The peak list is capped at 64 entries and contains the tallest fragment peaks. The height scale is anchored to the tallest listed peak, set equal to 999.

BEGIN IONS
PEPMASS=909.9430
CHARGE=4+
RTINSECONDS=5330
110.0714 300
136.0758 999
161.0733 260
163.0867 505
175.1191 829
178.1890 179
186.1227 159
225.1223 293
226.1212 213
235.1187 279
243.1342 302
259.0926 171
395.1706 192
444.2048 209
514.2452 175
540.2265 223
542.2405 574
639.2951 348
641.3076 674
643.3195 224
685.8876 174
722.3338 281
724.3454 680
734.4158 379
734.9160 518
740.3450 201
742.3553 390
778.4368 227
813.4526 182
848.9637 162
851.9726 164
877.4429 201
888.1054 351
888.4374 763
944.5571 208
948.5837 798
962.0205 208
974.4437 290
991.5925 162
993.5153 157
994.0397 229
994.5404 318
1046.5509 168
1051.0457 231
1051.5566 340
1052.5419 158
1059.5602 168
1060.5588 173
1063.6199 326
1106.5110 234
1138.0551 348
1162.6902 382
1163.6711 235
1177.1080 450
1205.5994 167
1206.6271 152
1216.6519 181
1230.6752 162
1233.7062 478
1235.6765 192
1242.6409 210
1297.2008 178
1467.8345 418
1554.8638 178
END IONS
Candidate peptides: {"(+32.06)-C(+57.02)FGFVTYSNVEEADAAM(+15.99)AASPHAVDGNTVELK(+32.06)R": 0.40}
Ion assignments:
- 110.07: imm(H)
- 136.08: imm(Y)
- 175.12: y1
- 643.32: b5
- 685.89: y12^2
- 734.42: y13^2
- 734.92: y13^2 iso1
- 813.45: y15^2
- 848.96: y16^2
- 948.58: y8
- 993.52: y19^2
- 1051.05: y20^2
- 1051.56: y20^2 iso1
- 1063.62: y9
- 1162.69: y10
- 1233.71: y11
- 1467.83: y13
- 1554.86: y14

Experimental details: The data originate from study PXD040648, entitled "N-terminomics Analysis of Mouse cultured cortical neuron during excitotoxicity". Material from Mus musculus was analysed. Recorded for this sample: strain: C57BL/6; material: primary cortical neurons (embryonic, 7 days in vitro); medium: neurobasal medium with B27; extract: N-terminal peptide enrichment (TAILS); fraction: fraction 2. enzyme=trypsin. Spectra from LTQ Orbitrap, fragmentation method HCD.